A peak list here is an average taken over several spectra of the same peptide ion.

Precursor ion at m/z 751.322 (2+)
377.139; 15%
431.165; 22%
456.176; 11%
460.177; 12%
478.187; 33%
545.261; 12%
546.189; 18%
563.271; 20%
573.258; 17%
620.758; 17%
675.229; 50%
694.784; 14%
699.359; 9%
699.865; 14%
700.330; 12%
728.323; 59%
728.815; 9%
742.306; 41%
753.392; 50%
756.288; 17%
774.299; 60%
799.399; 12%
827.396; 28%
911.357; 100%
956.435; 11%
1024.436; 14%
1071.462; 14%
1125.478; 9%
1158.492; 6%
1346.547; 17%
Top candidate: GGFDTIHVEDSMGH (0.99)
PTMs: none
Monoisotopic mass: 1500.6303 Da
Intensity explained: 82%
Bond coverage: 10 of 13
Fragment annotation:
377.139; 15% b4
431.165; 22% y4
456.176; 11% y8++
460.177; 12% b5-H2O
478.187; 33% b5
545.261; 12% none
546.189; 18% y5
563.271; 20% none
573.258; 17% b6-H2O
620.758; 17% y11++
675.229; 50% y6
694.784; 14% none
699.359; 9% none
699.865; 14% none
700.330; 12% a7
728.323; 59% b7
728.815; 9% none
742.306; 41% precursor-H2O++
753.392; 50% none
756.288; 17% y7-H2O
774.299; 60% y7
799.399; 12% a8
827.396; 28% b8
911.357; 100% y8
956.435; 11% b9
1024.436; 14% y9
1071.462; 14% b10
1125.478; 9% y10
1158.492; 6% b11
1346.547; 17% b13

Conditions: The sample was sourced from Zea mays. Tandem mass spectra were obtained by CID.